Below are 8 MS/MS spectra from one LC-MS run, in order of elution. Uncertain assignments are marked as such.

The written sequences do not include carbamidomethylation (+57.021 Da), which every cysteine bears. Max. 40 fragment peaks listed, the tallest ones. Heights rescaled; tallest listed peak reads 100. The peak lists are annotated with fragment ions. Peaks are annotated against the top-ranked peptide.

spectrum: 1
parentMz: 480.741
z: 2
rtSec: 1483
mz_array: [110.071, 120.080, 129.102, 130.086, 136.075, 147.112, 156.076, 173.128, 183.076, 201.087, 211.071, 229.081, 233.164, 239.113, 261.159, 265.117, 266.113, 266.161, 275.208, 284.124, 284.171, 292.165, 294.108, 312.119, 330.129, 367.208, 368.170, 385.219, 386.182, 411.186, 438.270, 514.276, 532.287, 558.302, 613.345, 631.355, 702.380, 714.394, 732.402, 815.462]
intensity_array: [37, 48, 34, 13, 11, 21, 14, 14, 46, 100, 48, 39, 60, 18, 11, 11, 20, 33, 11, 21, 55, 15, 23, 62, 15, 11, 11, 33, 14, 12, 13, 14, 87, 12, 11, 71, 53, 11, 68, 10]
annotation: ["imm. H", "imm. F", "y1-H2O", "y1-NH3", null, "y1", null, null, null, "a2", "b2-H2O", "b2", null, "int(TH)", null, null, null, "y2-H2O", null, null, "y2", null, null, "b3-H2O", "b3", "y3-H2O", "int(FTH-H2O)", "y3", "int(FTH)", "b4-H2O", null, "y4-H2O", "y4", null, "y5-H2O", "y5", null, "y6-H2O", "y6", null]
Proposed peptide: [Delta:H(2)C(2)]-DSTVFTHK (0.90)

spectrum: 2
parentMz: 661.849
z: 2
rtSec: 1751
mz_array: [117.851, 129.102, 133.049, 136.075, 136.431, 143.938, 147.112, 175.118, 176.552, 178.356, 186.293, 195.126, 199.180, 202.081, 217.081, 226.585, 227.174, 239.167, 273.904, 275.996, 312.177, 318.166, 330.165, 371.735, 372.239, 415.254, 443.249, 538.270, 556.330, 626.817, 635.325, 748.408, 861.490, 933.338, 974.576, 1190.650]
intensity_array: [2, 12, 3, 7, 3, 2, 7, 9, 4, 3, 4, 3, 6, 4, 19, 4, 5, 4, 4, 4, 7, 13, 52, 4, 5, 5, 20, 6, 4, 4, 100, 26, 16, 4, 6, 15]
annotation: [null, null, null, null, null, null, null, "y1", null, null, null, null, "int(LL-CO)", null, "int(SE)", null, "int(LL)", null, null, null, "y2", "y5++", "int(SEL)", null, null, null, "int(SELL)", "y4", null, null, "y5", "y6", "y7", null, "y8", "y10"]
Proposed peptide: MSELLLPPEHR selected as M+1 (0.99)

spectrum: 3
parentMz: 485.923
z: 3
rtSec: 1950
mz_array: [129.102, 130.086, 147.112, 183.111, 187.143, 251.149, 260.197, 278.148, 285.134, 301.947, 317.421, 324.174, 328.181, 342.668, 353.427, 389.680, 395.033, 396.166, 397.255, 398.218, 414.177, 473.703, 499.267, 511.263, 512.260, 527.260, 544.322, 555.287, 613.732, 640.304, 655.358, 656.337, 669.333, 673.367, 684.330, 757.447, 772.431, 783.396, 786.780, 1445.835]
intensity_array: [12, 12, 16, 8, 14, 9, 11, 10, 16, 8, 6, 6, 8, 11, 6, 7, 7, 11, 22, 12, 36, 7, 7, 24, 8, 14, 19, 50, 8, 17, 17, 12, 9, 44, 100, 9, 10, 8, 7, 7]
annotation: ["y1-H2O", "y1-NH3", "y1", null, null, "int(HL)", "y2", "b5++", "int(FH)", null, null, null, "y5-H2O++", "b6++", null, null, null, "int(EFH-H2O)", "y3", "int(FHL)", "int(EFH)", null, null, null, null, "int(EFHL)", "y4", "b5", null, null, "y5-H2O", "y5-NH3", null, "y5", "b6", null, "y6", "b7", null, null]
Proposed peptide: [Delta:H(2)C(2)]-TRVGDEVEFHLK (0.85)

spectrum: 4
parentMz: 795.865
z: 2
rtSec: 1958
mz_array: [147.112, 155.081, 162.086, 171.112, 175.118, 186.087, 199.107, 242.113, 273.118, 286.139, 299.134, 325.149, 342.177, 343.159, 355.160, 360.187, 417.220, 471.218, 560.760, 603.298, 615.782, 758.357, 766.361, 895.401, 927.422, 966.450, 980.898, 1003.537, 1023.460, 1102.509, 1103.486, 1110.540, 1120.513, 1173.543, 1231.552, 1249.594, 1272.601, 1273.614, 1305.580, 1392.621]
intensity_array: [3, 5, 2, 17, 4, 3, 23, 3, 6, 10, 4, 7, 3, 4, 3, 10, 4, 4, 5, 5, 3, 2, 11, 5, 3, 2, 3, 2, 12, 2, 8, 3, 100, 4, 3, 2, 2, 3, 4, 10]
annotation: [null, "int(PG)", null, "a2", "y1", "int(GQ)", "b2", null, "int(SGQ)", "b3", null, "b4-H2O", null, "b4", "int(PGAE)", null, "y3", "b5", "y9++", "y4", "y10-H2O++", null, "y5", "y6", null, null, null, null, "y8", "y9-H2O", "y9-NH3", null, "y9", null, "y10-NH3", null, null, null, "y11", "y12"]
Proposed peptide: [Delta:H(2)C(2)]-TASGQPGAEYWQNR (0.80)

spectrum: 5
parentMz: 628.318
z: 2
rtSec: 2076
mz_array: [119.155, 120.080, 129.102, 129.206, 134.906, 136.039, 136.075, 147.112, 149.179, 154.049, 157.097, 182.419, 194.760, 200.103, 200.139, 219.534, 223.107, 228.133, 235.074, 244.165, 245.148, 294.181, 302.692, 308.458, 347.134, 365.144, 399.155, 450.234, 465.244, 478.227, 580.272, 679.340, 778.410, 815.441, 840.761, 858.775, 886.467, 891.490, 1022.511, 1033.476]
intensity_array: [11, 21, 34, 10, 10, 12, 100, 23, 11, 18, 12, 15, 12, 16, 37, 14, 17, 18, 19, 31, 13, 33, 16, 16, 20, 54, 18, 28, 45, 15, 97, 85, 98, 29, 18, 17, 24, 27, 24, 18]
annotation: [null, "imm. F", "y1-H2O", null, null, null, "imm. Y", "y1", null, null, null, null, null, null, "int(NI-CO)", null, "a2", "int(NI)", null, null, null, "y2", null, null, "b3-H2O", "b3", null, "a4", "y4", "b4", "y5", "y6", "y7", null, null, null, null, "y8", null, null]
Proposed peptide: YSNIVVN[Deamidated]GNFK (0.98)

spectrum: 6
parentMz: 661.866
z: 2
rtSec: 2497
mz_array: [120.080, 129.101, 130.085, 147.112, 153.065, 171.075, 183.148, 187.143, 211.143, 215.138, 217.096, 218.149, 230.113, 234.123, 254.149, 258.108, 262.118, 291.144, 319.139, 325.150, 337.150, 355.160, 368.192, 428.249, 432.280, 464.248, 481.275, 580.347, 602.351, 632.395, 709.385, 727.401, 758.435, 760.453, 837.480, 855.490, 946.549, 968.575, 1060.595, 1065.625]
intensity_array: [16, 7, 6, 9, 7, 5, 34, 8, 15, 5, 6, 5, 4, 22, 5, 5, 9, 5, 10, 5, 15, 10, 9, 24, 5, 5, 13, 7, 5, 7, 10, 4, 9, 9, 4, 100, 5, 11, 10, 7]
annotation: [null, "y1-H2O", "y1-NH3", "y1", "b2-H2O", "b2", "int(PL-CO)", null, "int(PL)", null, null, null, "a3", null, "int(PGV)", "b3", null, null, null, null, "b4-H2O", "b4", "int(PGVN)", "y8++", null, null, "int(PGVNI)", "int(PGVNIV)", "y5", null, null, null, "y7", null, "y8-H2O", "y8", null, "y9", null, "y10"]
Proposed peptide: [Acetyl]-AGSPLPGVNIVEK (0.85)

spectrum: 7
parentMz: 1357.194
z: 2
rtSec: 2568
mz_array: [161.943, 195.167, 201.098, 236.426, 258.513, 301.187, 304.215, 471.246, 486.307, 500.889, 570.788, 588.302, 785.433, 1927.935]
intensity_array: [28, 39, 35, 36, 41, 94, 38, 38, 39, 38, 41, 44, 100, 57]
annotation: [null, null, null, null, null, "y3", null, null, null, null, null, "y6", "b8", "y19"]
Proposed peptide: KMANAGLVPSDVTQAIAEQSLESAPGK selected as M+1 (0.60)

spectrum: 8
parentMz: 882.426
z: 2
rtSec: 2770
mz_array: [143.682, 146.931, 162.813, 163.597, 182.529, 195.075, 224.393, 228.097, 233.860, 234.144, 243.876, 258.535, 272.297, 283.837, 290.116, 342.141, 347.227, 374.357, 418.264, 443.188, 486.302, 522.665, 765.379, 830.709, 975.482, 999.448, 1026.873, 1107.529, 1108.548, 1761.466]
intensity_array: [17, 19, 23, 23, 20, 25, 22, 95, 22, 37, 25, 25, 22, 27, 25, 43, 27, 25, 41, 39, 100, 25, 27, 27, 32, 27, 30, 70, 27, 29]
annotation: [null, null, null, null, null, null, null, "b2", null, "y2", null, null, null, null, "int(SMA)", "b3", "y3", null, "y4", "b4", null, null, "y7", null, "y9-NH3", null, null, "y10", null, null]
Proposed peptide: [Delta:H(2)C(2)]-SNNTTIDQVESMALSK (0.90)

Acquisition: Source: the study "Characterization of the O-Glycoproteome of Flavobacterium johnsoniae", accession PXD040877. Material from Flavobacterium johnsoniae UW101 was analysed. Conditions of this sample: strain: UW101; extract: SDS-PAGE gel bands, trypsin digest. Protease: trypsin. The instrument was Orbitrap Fusion Lumos.